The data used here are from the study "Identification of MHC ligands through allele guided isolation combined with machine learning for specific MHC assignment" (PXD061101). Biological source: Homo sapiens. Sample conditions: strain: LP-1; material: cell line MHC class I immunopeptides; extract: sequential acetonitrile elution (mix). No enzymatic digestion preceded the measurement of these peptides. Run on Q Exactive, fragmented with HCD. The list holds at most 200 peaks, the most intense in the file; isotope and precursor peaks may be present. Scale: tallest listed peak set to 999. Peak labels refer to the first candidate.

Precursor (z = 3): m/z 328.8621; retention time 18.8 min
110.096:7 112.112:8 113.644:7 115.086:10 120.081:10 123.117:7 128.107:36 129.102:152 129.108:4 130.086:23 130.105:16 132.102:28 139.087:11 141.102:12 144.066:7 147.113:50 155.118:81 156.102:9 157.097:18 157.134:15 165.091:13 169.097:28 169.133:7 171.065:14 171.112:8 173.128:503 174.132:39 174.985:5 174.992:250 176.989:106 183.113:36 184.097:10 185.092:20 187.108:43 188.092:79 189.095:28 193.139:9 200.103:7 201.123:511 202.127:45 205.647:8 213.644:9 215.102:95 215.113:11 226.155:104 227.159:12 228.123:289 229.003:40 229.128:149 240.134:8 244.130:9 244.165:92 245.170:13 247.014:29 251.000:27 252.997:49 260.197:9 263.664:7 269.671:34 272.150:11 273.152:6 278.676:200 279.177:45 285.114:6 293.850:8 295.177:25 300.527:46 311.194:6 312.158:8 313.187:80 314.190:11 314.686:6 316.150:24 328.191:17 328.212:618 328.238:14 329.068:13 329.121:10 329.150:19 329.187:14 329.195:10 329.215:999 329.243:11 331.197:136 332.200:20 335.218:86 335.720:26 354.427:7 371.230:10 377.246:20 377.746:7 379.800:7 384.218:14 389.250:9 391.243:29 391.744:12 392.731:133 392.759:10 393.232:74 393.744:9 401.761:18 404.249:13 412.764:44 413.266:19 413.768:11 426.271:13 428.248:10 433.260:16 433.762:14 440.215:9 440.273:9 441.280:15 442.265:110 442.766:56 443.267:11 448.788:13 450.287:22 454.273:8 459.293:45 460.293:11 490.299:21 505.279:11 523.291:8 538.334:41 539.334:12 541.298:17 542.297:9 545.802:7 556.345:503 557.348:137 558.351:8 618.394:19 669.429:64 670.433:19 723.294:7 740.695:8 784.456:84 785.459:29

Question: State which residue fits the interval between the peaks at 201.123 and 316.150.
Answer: The gap equals 115.027 and corresponds to aspartate (D), which has a residue mass of 115.027.

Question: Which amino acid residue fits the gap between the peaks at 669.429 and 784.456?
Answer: gap=115.027; residue=aspartate (D); residue mass=115.027

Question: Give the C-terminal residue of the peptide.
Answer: K, that is, lysine.

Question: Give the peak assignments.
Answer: 147.113 is y1; 244.165 is y2; 331.197 is y3; 459.293 is y4; 556.345 is y5; 278.676 is y5^2; 669.429 is y6; 335.218 is y6^2; 784.456 is y7; 392.731 is y7^2; 442.265 is y8^2; 295.177 is y8^3; 201.123 is b2; 316.150 is b3; 129.102 is y1-H2O; 130.086 is y1-NH3; 226.155 is y2-H2O; 313.187 is y3-H2O; 157.097 is y3-H2O^2; 441.280 is y4-H2O; 538.334 is y5-H2O; 269.671 is y5-H2O^2; 384.218 is y7-NH3^2; 433.260 is y8-H2O^2; 183.113 is b2-H2O; 173.128 is a2; 185.092 is internal SP; 187.108 is internal VD-CO; 215.102 is internal VD; 426.271 is internal LPKS; 130.105 is y1-H2O+i; 174.132 is a2+i; 202.127 is b2+i; 227.159 is y2-H2O+i; 245.170 is y2+i; 279.177 is y5^2+i; 314.190 is y3-H2O+i; 332.200 is y3+i; 335.720 is y6^2+i; 393.232 is y7^2+i; 433.762 is y8-H2O^2+i; 442.766 is y8^2+i; 443.267 is y8^2+2i; 460.293 is y4+i; 539.334 is y5-H2O+i; 557.348 is y5+i; 558.351 is y5+2i; 670.433 is y6+i; 785.459 is y7+i

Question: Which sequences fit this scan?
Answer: TVDLPKSPK [confident, 99%]